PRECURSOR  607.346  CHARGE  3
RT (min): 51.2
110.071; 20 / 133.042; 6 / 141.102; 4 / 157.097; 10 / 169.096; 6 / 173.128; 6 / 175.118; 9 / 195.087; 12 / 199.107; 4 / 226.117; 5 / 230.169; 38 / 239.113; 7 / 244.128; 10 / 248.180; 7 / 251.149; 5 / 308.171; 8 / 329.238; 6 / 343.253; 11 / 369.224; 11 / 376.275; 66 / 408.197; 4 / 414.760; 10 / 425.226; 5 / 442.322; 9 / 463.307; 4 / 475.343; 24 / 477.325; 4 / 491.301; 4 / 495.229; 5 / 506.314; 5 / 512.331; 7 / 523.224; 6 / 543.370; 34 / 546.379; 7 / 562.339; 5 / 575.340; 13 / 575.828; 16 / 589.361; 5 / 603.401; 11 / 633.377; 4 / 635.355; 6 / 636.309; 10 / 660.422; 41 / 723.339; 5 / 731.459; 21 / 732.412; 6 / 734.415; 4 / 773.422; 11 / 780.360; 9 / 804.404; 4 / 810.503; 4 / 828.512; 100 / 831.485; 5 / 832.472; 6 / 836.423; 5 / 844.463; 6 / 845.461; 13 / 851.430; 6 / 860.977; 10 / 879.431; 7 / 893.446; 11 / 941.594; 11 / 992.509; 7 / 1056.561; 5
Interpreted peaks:
y1 +K[+229.1629] 376.275
y2 +V 475.343
y3 +A 546.379
y4 +G 603.401
y5 +G 660.422
y6 +A 731.459
y7 +P 828.512
y7(2+) 414.760
y8 +L 941.594
y13(2+) 732.412
y15(2+) +SL 832.472
y16(2+) +G 860.977
b2 +VG 157.097
b3 +S 244.128
b9 879.431
b10 +L 992.509
b3-H2O 226.117
a9 851.430
internal-PA-CO 141.102
internal-PA 169.096
internal-GH 195.087
internal-HL 251.149
internal-GHL 308.171
internal-NVGH 408.197
immonium H 110.071
tag ion 230.169
Likeliest peptide: VGSLDNVGHLPAGGAVK[+229.1629], near certain
Elemental formula: C77[13C]4H135N22[15N]O24
Bond coverage: 12 of 16
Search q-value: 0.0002
Source protein: Microtubule-associated protein (MAP4, A0ABI8AQJ9)
Location: 2178-2194
Taxon: Felis catus
Precursor neutral mass: 1819.016 Da
Order not shown by the fragments: D5-H9

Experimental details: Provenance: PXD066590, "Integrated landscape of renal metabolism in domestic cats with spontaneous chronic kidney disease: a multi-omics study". The specimen is from Felis catus. Recorded for this sample: material: kidney cortex. Proteolysis was carried out with trypsin. The instrument used was Orbitrap Fusion Lumos.